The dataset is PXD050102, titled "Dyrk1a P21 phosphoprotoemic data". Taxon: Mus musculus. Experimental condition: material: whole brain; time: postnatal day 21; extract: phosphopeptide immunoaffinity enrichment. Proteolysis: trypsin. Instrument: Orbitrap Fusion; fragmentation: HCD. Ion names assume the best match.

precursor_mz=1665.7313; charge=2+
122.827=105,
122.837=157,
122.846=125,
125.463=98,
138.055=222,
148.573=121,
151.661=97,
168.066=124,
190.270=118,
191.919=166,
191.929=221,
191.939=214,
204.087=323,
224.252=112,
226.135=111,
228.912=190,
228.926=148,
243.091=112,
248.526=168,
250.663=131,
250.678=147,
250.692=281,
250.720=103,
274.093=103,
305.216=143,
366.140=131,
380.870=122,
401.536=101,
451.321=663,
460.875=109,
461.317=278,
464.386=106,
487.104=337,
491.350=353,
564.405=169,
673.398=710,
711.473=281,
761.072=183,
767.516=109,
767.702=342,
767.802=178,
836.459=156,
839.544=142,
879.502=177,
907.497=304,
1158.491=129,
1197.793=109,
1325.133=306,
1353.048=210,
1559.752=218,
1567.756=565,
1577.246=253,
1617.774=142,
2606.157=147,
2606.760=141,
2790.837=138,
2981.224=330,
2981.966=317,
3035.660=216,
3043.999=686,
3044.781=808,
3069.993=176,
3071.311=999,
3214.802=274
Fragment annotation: intact tag = 305.216; y1 = 451.321; b1 = 461.317; y2 = 564.405; b3 = 673.398; y3 = 711.473; b4 = 836.459; a5 = 879.502; b5 = 907.497
Peptide: (tmtpro)-RPDYAPMES(ph)S(ph)DEEDEEFQFIK(tmtpro) - very likely
PTMs: a TMTpro tag on the N-terminus, phosphorylation on S9, phosphorylation on S10 and a TMTpro tag on K21
Molecular formula: C127[13C]14H212N28[15N]4O54P2S
Theoretical neutral mass: 3329.4374 Da
Precursor mass error: +3.2 ppm
Matched intensity: 19%
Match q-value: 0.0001
Protein: Microfibrillar-associated protein 1A (Mfap1a, C0HKD8)
Protein positions: 44-64
Species: Mus musculus
Observed mass: 3329.448 Da